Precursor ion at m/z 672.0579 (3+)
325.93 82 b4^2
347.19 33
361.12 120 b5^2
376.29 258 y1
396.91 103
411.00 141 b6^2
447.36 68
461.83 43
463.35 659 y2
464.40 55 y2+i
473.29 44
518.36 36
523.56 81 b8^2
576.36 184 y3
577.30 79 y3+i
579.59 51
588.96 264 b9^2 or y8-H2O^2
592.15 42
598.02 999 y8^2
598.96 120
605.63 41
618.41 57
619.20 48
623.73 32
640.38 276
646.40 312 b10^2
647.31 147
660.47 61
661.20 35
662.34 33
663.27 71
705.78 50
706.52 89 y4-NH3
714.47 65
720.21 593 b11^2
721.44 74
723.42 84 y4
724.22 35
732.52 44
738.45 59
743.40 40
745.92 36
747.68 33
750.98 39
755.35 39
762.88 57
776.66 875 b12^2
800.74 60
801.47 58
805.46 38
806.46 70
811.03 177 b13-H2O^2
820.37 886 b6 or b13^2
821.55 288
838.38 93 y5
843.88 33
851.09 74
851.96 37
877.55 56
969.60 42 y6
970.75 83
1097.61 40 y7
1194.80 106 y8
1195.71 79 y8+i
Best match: (tmt)-IHVAAVPQMDFISK(tmt), 99%
Elemental formula: C87[13C]8H154N20[15N]2O23S
Monoisotopic mass: 2013.1487 Da
Precursor error: +1.6 ppm
Share of listed intensity explained: 70%
Bonds covered: 10 of 13
Precursor neutral mass: 2013.152 Da

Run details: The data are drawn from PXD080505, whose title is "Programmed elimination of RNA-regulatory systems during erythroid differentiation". Organisms in this study: Homo sapiens and Mus musculus. Experimental condition: material: sorted blood reticulocytes; method: TMT multiplexed, SPS-MS3 with FAIMS; fraction: BPRP fraction 04. The proteins had been digested by trypsin. Fragmented by CID. MS2 resolution: low (0.5 m/z tolerance).